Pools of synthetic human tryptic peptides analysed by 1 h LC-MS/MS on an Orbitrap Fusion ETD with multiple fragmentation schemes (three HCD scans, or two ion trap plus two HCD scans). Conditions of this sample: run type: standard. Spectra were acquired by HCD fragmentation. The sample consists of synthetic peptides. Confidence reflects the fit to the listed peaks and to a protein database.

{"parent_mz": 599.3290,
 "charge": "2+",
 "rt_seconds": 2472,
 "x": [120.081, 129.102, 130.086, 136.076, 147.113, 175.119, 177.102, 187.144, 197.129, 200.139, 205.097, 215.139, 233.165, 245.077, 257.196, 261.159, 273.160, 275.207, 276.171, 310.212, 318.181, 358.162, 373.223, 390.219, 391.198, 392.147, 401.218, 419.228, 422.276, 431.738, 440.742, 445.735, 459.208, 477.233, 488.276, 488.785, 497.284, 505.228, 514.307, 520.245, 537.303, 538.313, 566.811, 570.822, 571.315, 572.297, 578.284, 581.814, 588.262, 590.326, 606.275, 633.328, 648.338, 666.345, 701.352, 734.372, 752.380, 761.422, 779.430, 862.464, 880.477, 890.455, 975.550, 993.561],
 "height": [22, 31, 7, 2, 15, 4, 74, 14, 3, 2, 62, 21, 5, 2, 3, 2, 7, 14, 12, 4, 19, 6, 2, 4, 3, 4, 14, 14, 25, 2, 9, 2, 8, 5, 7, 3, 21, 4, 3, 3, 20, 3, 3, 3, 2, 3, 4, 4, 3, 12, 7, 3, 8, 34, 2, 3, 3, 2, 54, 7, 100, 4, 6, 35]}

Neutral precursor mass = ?
1196.643 Da, which is the difference m/z − 1.00728 multiplied by 2.

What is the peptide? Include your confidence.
{"GFLTLEDFKK": "almost certain"}

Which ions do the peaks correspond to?
120.081 [F immonium], 129.102 [y1-H2O], 130.086 [y1-NH3], 147.113 [y1], 177.102 [a2], 187.144 [internal-LT-CO], 197.129 [internal-LT-H2O], 205.097 [b2], 215.139 [internal-LT], 233.165 [internal-FL-CO], 245.077 [internal-ED], 257.196 [y2-H2O], 261.159 [internal-FL], 275.207 [y2], 276.171 [internal-FK], 318.181 [b3], 358.162 [internal-LED], 390.219 [y6^2+], 391.198 [internal-DFK], 392.147 [internal-EDF], 401.218 [b4-H2O], 419.228 [b4], 422.276 [y3], 431.738 [y7-H2O^2+], 440.742 [y7^2+], 459.208 [internal-TLED], 488.276 [y8-H2O^2+], 497.284 [y8^2+], 505.228 [internal-LEDF], 514.307 [b5-H2O], 537.303 [y4], 570.822 [y9^2+], 590.326 [p-H2O^2+], 648.338 [y5-H2O], 666.345 [y5], 761.422 [y6-H2O], 779.430 [y6], 862.464 [y7-H2O], 880.477 [y7], 975.550 [y8-H2O], 993.561 [y8]

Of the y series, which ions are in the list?
y1, y2, y3, y4, y5, y6, y7, y8 and y9.

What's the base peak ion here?
The peak at m/z 880.477 is assigned to y7, which represents the last 7 residues (TLEDFKK), charge 1+.

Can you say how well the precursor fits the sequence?
Error in ppm: -0.6 (calculated m/z 599.3293).

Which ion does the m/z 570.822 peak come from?
What appears at m/z 570.822 is y9^2+, namely the last 9 residues (FLTLEDFKK), charge 2+.